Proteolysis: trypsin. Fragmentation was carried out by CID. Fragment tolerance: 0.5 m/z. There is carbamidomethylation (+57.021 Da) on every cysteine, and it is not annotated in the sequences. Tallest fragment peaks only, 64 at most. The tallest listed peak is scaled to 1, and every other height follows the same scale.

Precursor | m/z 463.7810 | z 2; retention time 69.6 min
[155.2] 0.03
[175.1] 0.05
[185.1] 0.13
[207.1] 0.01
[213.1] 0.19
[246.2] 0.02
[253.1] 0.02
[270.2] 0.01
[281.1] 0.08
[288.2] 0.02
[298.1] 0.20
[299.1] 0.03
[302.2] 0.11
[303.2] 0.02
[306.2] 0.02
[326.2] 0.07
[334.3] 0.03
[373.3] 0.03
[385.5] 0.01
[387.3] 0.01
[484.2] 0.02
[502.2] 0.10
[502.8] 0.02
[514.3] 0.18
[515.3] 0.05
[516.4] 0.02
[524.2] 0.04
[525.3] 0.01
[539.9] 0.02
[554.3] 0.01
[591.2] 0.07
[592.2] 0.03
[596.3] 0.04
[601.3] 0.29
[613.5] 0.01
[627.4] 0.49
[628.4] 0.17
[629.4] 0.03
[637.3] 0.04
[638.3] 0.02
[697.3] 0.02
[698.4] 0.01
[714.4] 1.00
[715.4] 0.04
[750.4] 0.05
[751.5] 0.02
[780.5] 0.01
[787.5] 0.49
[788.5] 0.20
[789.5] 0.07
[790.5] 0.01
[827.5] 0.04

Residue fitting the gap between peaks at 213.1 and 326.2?
The match is leucine or isoleucine (L/I): gap 113.1, residue mass 113.1.

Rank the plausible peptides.
VLLVEPEK (very high)

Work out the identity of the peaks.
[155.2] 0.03 ?
[175.1] 0.05 ?
[185.1] 0.13 a2
[207.1] 0.01 ?
[213.1] 0.19 b2
[246.2] 0.02 ?
[253.1] 0.02 ?
[270.2] 0.01 ?
[281.1] 0.08 ?
[288.2] 0.02 ?
[298.1] 0.20 a3
[299.1] 0.03 ?
[302.2] 0.11 ?
[303.2] 0.02 ?
[306.2] 0.02 ?
[326.2] 0.07 b3
[334.3] 0.03 ?
[373.3] 0.03 y3
[385.5] 0.01 ?
[387.3] 0.01 ?
[484.2] 0.02 ?
[502.2] 0.10 y4
[502.8] 0.02 ?
[514.3] 0.18 ?
[515.3] 0.05 ?
[516.4] 0.02 ?
[524.2] 0.04 ?
[525.3] 0.01 ?
[539.9] 0.02 ?
[554.3] 0.01 ?
[591.2] 0.07 ?
[592.2] 0.03 ?
[596.3] 0.04 ?
[601.3] 0.29 y5
[613.5] 0.01 ?
[627.4] 0.49 ?
[628.4] 0.17 ?
[629.4] 0.03 ?
[637.3] 0.04 ?
[638.3] 0.02 ?
[697.3] 0.02 y6-17
[698.4] 0.01 y6-17 M+1
[714.4] 1.00 y6
[715.4] 0.04 y6 M+1
[750.4] 0.05 ?
[751.5] 0.02 ?
[780.5] 0.01 b7
[787.5] 0.49 ?
[788.5] 0.20 ?
[789.5] 0.07 ?
[790.5] 0.01 ?
[827.5] 0.04 y7

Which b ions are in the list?
b2, b3 and b7.

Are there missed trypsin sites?
No site was missed.

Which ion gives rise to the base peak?
At m/z 714.4: y6, corresponding to the last 6 residues (LVEPEK), charge 1+.

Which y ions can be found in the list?
y3, y4, y5, y6 and y7.